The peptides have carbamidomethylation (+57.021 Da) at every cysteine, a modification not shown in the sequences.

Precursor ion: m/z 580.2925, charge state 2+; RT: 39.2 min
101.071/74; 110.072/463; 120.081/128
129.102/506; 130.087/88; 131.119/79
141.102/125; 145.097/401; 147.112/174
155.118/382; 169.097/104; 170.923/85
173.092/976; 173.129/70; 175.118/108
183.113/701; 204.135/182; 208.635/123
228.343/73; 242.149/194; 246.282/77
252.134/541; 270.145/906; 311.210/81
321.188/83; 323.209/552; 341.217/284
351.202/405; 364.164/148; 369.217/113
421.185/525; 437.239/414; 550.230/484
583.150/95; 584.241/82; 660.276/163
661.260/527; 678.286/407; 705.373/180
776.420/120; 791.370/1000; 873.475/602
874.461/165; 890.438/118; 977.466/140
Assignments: {"147.112": "y1 +K", "204.135": "y2 +G", "364.164": "y3 +C", "421.185": "y4 +G", "550.230": "y5 +E", "678.286": "y6 +Q", "791.370": "y7 +L", "890.438": "y8 +V", "977.466": "y9 +S", "183.113": "b2 +[+26.0157]-VG", "270.145": "b3 +S", "369.217": "b4 +V", "129.102": "y1-18", "130.087": "y1-17", "660.276": "y6-18", "661.260": "y6-17", "252.134": "b3-18", "351.202": "b4-18", "155.118": "a2", "242.149": "a3", "341.217": "a4", "101.071": "immonium Q"}
Candidate: [+26.0157]-VGSVLQEGCGK [high]
Monoisotopic mass: 1158.5703 Da
Matched intensity: 61%
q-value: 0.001
Protein: Succinate dehydrogenase [ubiquinone] flavoprotein subunit, mitochondrial (SDHA, P31040)
Neutral mass: 1158.570 Da
Order not fixed by the main ion series: V1-G2

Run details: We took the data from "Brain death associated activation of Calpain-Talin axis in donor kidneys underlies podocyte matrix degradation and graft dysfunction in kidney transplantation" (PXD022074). The sample originates from Homo sapiens. The sample: run type: fraction series; material: kidney cortex biopsy, pooled; fraction: gel slice 10. Protein digestion was performed with trypsin. The data come from Q Exactive HF.